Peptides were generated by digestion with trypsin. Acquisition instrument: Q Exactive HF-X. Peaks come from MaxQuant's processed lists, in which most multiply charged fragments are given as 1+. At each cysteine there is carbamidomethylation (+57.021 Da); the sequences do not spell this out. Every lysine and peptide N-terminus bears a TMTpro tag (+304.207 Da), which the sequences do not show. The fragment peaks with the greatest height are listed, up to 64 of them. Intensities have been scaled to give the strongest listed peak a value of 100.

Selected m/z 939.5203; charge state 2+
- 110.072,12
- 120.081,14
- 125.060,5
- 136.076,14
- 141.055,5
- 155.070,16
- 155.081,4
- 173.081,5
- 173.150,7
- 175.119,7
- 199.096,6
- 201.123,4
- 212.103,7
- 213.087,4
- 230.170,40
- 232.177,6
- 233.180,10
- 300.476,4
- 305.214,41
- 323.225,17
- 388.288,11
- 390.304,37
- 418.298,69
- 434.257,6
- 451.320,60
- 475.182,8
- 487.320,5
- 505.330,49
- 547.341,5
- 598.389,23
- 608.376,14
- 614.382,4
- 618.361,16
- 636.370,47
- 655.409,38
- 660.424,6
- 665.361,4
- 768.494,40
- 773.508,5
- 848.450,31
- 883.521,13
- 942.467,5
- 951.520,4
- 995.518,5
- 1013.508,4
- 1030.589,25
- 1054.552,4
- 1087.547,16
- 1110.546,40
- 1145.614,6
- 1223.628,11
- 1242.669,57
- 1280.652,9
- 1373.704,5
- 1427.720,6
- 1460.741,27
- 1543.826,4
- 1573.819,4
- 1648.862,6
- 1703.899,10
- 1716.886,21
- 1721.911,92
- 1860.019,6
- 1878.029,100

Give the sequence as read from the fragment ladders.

A neutral mass of 1877.026 Da follows from the precursor at m/z 939.5203 with charge 2+.

y ions in order from the C-terminus, measured from water plus a proton (19.018):
y1 451.320: +432.302 = K(+304.21)
y2 598.389: +147.069 = F
y3 655.409: +57.020 = G
y4 768.494: +113.085 = L/I
y5 883.521: +115.027 = D
y6 1030.589: +147.068 = F
y7 1145.614: +115.025 = D
y8 1242.669: +97.055 = P
y9 1373.704: +131.035 = M
y10 1460.741: +87.037 = S
The gap from the last y ion to the whole peptide (MH+) is 417.29, which corresponds to L/I with the terminal +304.21

b ladder (N-terminus first), start = proton (1.007):
b1 418.298: +417.291 = L/I with the terminal +304.21
b2 505.330: +87.032 = S
b3 636.370: +131.040 = M
b5 848.450: +212.080 = possibly D + P (order not shown)
b6 995.518: +147.068 = F
b7 1110.546: +115.028 = D
b8 1223.628: +113.082 = L/I
b9 1280.652: +57.024 = G
b10 1427.720: +147.068 = F
From the last b ion to the whole peptide (MH+, less water): 432.30 = K(+304.21)

The matched sequence, ISMPDFDLGFK, has a theoretical mass of 1877.025 Da. These steps cannot tell L from I.

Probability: 0.99
Identified fragments: {"120.08": "Imm-F", "213.09": "int(PD)", "305.21": "cleaved tag", "390.30": "a1", "418.30": "b1", "451.32": "y1", "475.18": "int(PDFD)", "487.32": "b2-18", "505.33": "b2", "598.39": "y2", "608.38": "a3", "618.36": "b3-18", "636.37": "b3", "655.41": "y3", "768.49": "y4", "848.45": "b5", "883.52": "y5", "995.52": "b6", "1030.59": "y6", "1110.55": "b7", "1145.61": "y7", "1223.63": "b8", "1242.67": "y8", "1280.65": "b9", "1373.70": "y9", "1427.72": "b10", "1460.74": "y10", "1878.03": "precursor"}